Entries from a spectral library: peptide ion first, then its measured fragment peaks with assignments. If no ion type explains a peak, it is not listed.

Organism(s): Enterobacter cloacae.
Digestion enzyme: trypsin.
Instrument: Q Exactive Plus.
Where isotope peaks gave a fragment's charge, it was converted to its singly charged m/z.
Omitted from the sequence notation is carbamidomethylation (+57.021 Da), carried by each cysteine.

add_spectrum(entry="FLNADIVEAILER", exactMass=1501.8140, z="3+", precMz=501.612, x=[730.411, 601.369, 417.247, 530.332, 561.269, 175.120, 120.082, 304.163, 674.352, 233.166, 712.398, 301.117, 829.482, 414.198, 186.088, 261.162, 375.204, 657.322, 158.093, 228.135], h=[999, 786, 714, 515, 340, 275, 274, 217, 191, 169, 162, 128, 119, 117, 113, 106, 89, 65, 64, 36], ann=["y6", "y5", "y3", "y4", "b5", "y1", "immonium F", "y2", "b6", "a2", "y6-H2O", "int. NAD", "y7", "int. LNAD", "int. NA", "b2", "b3", "b6-NH3", "y1-NH3", "int. LN"])
How sure: 99%

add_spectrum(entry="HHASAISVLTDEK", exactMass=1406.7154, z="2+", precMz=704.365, x=[275.125, 1133.606, 1270.666, 110.072, 1062.568, 328.151, 492.229, 276.156, 147.113, 258.144, 209.104, 589.325, 129.103, 605.318, 201.124, 230.115, 247.130, 1252.648, 617.320, 391.183, 791.421, 686.339, 803.411, 695.857, 130.087, 367.172, 504.233, 346.163, 975.534, 916.490, 393.206, 183.113, 159.076], h=[999, 877, 863, 749, 371, 295, 282, 248, 226, 215, 204, 203, 194, 166, 145, 139, 131, 126, 121, 117, 114, 106, 105, 105, 104, 50, 50, 47, 45, 45, 44, 41, 39], ann=["b2", "y11", "y12", "immonium H", "y10", "b3-H2O", "y4", "y2", "y1", "y2-H2O", "int. HA", "a6", "y1-H2O", "y5", "int. IS", "int. ASA", "a2", "y12-H2O", "b6", "y3", "y7", "b7-H2O", "b8", "precursor-NH3^2", "y1-NH3", "int. HASA", "b5", "b3", "y9", "b9", "b8-H2O^2", "int. IS-H2O", "int. AS"])
How sure: 99%